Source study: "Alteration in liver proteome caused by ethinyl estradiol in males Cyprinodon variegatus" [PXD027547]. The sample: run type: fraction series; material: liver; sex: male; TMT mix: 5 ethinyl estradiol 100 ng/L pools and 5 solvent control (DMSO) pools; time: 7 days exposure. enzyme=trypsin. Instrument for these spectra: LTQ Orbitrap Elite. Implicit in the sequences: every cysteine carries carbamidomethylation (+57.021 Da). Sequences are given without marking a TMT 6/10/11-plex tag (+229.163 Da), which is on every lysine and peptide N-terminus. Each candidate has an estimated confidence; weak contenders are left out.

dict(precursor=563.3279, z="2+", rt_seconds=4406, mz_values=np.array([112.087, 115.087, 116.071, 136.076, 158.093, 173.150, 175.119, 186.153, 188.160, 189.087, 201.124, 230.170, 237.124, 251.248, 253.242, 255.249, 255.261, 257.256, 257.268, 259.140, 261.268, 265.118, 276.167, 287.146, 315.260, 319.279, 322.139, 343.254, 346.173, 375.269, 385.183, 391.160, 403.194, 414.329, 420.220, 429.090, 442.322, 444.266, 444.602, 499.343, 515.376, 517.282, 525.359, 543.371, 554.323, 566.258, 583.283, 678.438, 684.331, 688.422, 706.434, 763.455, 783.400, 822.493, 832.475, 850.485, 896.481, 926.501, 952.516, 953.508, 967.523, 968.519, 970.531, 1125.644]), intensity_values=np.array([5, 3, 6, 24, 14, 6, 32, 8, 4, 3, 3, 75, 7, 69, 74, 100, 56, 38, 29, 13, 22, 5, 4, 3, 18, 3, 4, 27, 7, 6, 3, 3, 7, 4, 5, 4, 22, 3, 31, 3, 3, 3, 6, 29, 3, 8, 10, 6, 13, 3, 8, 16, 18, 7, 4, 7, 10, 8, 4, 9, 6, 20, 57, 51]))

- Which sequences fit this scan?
  LVTYGSTR - confident, 99%

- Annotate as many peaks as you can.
  Imm-R-NH3	112.087
Imm-Y	136.076
y1-NH3	158.093
y1	175.119
cleaved tag	230.170
y2-NH3	259.140
y2	276.167
a1	315.260
TYG internal	322.139
b1	343.254
y3-NH3	346.173
y4-NH3	403.194
a2	414.329
y4	420.220
b2	442.322
a3	515.376
b3-H2O	525.359
b3	543.371
precursor-H2O^2	554.323
y5-NH3	566.258
y5	583.283
a4	678.438
y6	684.331
b4-H2O	688.422
b4	706.434
b5	763.455
y7	783.400
a6	822.493
b6-H2O	832.475
b6	850.485
precursor	1125.644

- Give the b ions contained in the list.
  b1, b2, b3, b4, b5 and b6.

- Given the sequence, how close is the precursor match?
  The expected m/z is 563.3269, making the error +1.8 ppm.

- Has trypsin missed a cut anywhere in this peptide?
  Count: 0.

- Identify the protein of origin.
  Propionyl-CoA carboxylase alpha chain, mitochondrial (A0A3Q2E016), residues 348 to 355 (not unique: other genes encoding it, 1).